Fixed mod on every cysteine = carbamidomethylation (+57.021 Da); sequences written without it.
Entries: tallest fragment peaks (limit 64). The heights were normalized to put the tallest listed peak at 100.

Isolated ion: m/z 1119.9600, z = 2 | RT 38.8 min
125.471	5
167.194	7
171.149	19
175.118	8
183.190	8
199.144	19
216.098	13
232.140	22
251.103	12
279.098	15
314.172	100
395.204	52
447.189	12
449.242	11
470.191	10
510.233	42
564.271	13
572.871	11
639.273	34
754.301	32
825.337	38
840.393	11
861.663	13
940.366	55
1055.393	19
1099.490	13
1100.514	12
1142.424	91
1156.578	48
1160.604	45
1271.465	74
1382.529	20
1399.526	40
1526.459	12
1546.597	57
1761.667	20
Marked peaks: b3 314.172 | y10 1142.424 | y11 1271.465 | y13 1546.597 | y8 940.366 | y3 395.204 | y4 510.233 | y12 1399.526 | y7 825.337 | y5 639.273 | y6 754.301 | y2 232.140 | y9 1055.393 | a2 171.149 | b2 199.144 | int(DY) 279.098 | int(SQ) 216.098 | b5 564.271 | int(YS) 251.103 | y1 175.118
Candidate peptides:
1. VVDYSQFQESDDADEDYGR via the M+1 peak (prob. 90%)
Mods: none; Formula: C94H132N24O40; Monoisotopic mass: 2236.9033 Da; From protein: Nuclear ubiquitous casein and cyclin-dependent kinase substrate 1 (NUCKS1, Q9H1E3); Species: Homo sapiens; Residues the ladder does not order: Y4-S5

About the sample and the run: Sample source (organism): Homo sapiens. Peptides were produced with trypsin as the protease. Tandem mass spectra were obtained by HCD.